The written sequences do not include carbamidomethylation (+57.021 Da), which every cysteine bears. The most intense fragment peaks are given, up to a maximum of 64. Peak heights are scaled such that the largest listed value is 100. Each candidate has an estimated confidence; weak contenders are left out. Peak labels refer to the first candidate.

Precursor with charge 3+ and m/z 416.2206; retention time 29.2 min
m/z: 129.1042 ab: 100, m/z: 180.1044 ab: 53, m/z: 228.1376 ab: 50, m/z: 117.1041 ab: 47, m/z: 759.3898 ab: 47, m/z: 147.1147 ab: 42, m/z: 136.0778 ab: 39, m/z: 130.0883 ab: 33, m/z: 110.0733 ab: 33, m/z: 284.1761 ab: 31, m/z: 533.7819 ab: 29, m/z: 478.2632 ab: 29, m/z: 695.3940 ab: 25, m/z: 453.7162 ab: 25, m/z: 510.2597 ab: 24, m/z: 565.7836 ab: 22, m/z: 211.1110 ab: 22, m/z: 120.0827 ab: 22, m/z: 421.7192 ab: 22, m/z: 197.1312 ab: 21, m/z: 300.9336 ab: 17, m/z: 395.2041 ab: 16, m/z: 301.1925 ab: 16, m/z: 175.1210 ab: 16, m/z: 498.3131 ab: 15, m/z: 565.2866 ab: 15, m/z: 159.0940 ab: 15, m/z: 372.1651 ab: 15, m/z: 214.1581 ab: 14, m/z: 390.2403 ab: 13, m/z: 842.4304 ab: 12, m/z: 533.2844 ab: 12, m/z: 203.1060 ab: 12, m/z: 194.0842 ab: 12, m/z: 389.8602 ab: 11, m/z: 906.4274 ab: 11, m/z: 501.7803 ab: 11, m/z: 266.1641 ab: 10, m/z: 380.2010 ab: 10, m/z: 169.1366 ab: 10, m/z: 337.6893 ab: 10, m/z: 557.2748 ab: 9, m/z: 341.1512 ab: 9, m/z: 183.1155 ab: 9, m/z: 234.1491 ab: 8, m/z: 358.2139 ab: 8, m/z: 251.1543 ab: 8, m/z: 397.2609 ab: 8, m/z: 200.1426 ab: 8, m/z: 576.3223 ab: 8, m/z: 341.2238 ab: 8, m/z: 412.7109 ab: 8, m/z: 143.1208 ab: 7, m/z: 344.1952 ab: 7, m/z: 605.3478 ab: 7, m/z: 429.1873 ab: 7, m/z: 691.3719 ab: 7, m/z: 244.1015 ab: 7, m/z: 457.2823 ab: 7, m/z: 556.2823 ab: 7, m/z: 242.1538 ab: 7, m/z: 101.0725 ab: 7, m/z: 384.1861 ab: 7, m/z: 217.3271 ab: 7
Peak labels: 147.1147 = y1; 284.1761 = y2; 397.2609 = y3; 498.3131 = y4; 759.3898 = y7; 380.2010 = y7^2; 906.4274 = y8; 453.7162 = y8^2; 510.2597 = y9^2; 228.1376 = b2; 341.2238 = b3; 129.1042 = y1-H2O; 130.0883 = y1-NH3; 266.1641 = y2-H2O; 695.3940 = y7-CH4SO; 842.4304 = y8-CH4SO; 421.7192 = y8-CH4SO^2; 478.2632 = y9-CH4SO^2; 565.2866 = y10-H2O^2; 565.7836 = y10-NH3^2; 211.1110 = b2-NH3; 200.1426 = a2; 101.0725 = Q immonium; 110.0733 = H immonium
Rank 1: VQLM(ox)GGM(ox)TLHK, probability 0.99
Modifications: oxidation on M4 and oxidation on M7; Elemental formula: C52H91N15O16S2; Theoretical neutral mass: 1245.6210 Da; Precursor error: +15.2 ppm; Observed mass: 1245.640 Da; Residues whose order the peaks leave open: V1-Q2, G5-M7

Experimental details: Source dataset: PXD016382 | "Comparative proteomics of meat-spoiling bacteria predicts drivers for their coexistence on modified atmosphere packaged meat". Sample conditions: material: bacterial cells; medium: meat simulation medium; time: exponential growth phase. Peptides were generated by digestion with trypsin. Spectra were recorded on Q Exactive HF-X using HCD fragmentation.